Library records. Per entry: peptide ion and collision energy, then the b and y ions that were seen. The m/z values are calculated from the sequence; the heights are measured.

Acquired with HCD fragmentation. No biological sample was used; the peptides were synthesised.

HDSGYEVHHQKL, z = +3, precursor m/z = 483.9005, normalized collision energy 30
-----
132.102 = 28 [y1]
253.093 = 75 [b2]
260.197 = 29 [y2]
331.690 = 39 [y5++]
381.224 = 31 [y6++]
397.147 = 21 [b4]
525.314 = 55 [y4]
531.723 = 38 [b9++]
560.210 = 45 [b5]
595.752 = 58 [b10++]
599.304 = 46 [y10++]
656.818 = 36 [y11++]
659.800 = 27 [b11++]
662.373 = 29 [y5]
689.253 = 100 [b6]
788.321 = 59 [b7]
925.380 = 35 [b8]
-----

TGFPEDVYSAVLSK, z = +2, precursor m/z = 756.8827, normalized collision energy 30
-----
147.113 = 5 [y1]
159.076 = 9 [b2]
234.145 = 11 [y2]
306.145 = 12 [b3]
347.229 = 11 [y3]
403.198 = 2 [b4]
446.297 = 5 [y4]
517.334 = 4 [y5]
604.314 = 100 [y11++]
677.848 = 13 [y12++]
746.336 = 2 [b7]
767.430 = 24 [y7]
866.498 = 9 [y8]
981.525 = 23 [y9]
1110.568 = 13 [y10]
1207.620 = 47 [y11]
-----

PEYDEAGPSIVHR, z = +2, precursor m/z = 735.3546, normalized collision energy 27
-----
175.119 = 17 [y1]
227.103 = 66 [b2]
312.178 = 21 [y2]
390.166 = 20 [b3]
411.246 = 20 [y3]
418.741 = 2 [y8++]
483.262 = 4 [y9++]
505.193 = 38 [b4]
524.330 = 3 [y4]
540.775 = 2 [y10++]
611.362 = 3 [y5]
622.307 = 28 [y11++]
634.235 = 20 [b5]
686.828 = 13 [y12++]
705.273 = 19 [b6]
708.415 = 44 [y6]
762.294 = 7 [b7]
765.437 = 100 [y7]
836.474 = 64 [y8]
859.347 = 1 [b8]
946.379 = 2 [b9]
965.516 = 40 [y9]
1059.463 = 3 [b10]
1080.543 = 43 [y10]
1158.531 = 6 [b11]
1243.607 = 66 [y11]
1295.590 = 9 [b12]
1372.649 = 14 [y12]
-----

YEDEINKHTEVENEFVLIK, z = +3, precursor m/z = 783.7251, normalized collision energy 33
-----
147.113 = 97 [y1]
260.197 = 86 [y2]
293.113 = 100 [b2]
373.281 = 65 [y3]
408.140 = 51 [b3]
472.349 = 19 [y4]
515.235 = 5 [b8++]
537.183 = 30 [b4]
565.759 = 8 [b9++]
619.418 = 19 [y5]
630.281 = 22 [b10++]
650.267 = 5 [b5]
679.815 = 14 [b11++]
729.385 = 19 [y12++]
744.336 = 8 [b12++]
748.460 = 8 [y6]
801.358 = 24 [b13++]
850.454 = 16 [y14++]
862.503 = 24 [y7]
865.879 = 68 [b14++]
906.996 = 16 [y15++]
939.413 = 49 [b15++]
988.947 = 16 [b16++]
991.546 = 41 [y8]
1029.031 = 38 [y17++]
1045.489 = 5 [b17++]
1090.614 = 22 [y9]
1093.552 = 19 [y18++]
1219.657 = 19 [y10]
1320.705 = 27 [y11]
1457.763 = 27 [y12]
-----

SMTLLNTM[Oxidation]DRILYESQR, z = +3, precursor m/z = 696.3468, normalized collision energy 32
-----
175.119 = 14 [y1]
219.080 = 23 [b2]
320.127 = 21 [b3]
390.210 = 5 [y3]
532.796 = 16 [y8++]
590.309 = 5 [y9++]
663.827 = 11 [y10++]
714.351 = 18 [y11++]
771.372 = 56 [y12++]
795.400 = 5 [y6]
827.914 = 100 [y13++]
884.457 = 30 [y14++]
908.484 = 6 [y7]
934.980 = 55 [y15++]
-----

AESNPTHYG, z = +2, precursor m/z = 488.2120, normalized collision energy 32
-----
201.087 = 83 [b2]
239.103 = 11 [y2]
287.635 = 20 [y5++]
288.119 = 9 [b3]
376.162 = 56 [y3]
477.209 = 15 [y4]
574.262 = 100 [y5]
688.305 = 15 [y6]
775.337 = 57 [y7]
904.380 = 3 [y8]
-----

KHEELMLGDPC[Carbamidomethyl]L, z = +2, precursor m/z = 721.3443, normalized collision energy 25
-----
132.102 = 1 [y1]
266.161 = 4 [b2]
292.133 = 13 [y2]
389.185 = 100 [y3]
395.204 = 2 [b3]
504.212 = 6 [y4]
524.246 = 3 [b4]
527.255 = 7 [b9++]
561.234 = 7 [y5]
575.782 = 5 [b10++]
637.330 = 9 [b5]
655.797 = 21 [b11++]
674.318 = 10 [y6]
768.371 = 14 [b6]
805.358 = 4 [y7]
881.455 = 18 [b7]
918.442 = 1 [y8]
938.476 = 5 [b8]
1053.503 = 52 [b9]
1150.556 = 3 [b10]
-----

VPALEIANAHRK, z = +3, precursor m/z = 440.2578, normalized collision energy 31
-----
147.113 = 4 [y1]
197.128 = 14 [b2]
220.640 = 5 [y3++]
256.159 = 5 [y4++]
268.166 = 4 [b3]
303.214 = 9 [y2]
313.180 = 9 [y5++]
348.699 = 13 [y6++]
405.241 = 30 [y7++]
440.273 = 32 [y3]
469.762 = 33 [y8++]
510.292 = 4 [b5]
511.310 = 24 [y4]
526.304 = 74 [y9++]
561.823 = 100 [y10++]
610.349 = 45 [y11++]
625.353 = 38 [y5]
696.390 = 58 [y6]
809.474 = 33 [y7]
938.517 = 28 [y8]
1051.601 = 9 [y9]
1122.638 = 5 [y10]
-----

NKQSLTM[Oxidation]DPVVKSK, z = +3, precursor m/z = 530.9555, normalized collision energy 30
-----
147.113 = 5 [y1]
234.145 = 17 [y2]
243.145 = 20 [b2]
286.164 = 2 [b5++]
329.218 = 96 [y6++]
336.687 = 10 [b6++]
362.240 = 21 [y3]
371.204 = 15 [b3]
386.732 = 10 [y7++]
410.205 = 3 [b7++]
458.236 = 14 [b4]
460.250 = 15 [y8++]
461.308 = 34 [y4]
467.719 = 12 [b8++]
510.773 = 25 [y9++]
516.245 = 3 [b9++]
560.377 = 17 [y5]
567.315 = 6 [y10++]
571.320 = 17 [b5]
610.831 = 21 [y11++]
657.429 = 100 [y6]
672.367 = 16 [b6]
674.861 = 28 [y12++]
722.877 = 7 [b13++]
738.908 = 8 [y13++]
772.456 = 35 [y7]
819.403 = 4 [b7]
919.492 = 11 [y8]
934.430 = 20 [b8]
1020.539 = 7 [y9]
-----